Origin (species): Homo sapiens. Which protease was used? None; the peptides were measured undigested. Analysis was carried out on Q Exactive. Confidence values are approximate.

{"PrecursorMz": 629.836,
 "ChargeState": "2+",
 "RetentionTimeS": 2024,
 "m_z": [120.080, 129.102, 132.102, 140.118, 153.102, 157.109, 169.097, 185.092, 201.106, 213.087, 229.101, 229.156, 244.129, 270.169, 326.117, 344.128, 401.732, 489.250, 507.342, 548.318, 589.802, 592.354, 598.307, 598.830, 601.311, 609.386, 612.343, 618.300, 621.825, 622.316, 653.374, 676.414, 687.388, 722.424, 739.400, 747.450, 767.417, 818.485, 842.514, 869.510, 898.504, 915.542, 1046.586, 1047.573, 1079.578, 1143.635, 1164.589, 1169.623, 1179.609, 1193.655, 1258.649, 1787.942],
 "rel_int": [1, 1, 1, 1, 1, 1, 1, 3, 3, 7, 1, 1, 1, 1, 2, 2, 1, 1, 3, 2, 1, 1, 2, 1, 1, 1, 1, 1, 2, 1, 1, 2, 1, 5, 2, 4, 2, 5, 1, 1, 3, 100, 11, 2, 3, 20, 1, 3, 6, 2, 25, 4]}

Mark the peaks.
[(915.542, "y8"), (1143.635, "y10"), (1046.586, "y9"), (213.087, "b2"), (818.485, "y7"), (747.450, "y6"), (185.092, "a2"), (201.106, "internal PM-28"), (676.414, "y5"), (548.318, "y4"), (344.128, "b3"), (326.117, "b3-18"), (229.101, "internal PM"), (229.156, "y2"), (132.102, "y1"), (169.097, "internal PA")]

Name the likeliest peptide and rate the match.
DPMPAAKRYPL
P(correct): 0.99
Alternative assignments: none

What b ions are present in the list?
b2 and b3.

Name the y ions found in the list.
y1, y2, y4, y5, y6, y7, y8, y9 and y10.

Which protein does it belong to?
von Willebrand factor A domain-containing protein 5B1 (VWA5B1, Q5TIE3), residues 677 to 687.

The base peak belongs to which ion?
mz=915.542; ion=y8; description=the last 8 residues (PAAKRYPL), charge 1+